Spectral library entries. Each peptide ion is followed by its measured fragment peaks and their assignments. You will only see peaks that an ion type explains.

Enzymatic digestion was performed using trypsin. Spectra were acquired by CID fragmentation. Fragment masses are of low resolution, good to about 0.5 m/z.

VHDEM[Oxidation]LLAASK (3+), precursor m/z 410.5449
234.1, 3% [y_2]; 245.2, 11% [y_5²⁺]; 301.8, 4% [y_6²⁺];
305.1, 14% [y_3]; 314.6, 15% [b_5²⁺]; 371.1, 41% [b_6²⁺];
376.1, 100% [y_4]; 377.1, 20% [y_4 M+1]; 427.7, 82% [b_7²⁺];
463.1, 24% [b_8²⁺ or b_4-H2O]; 489.2, 27% [y_5]; 490.1, 7% [y_5 M+1];
602.2, 9% [y_6]; 628.0, 10% [b_5]; 629.0, 4% [b_5 M+1];
741.0, 24% [b_6]; 742.0, 9% [b_6 M+1]
Match probability: 98%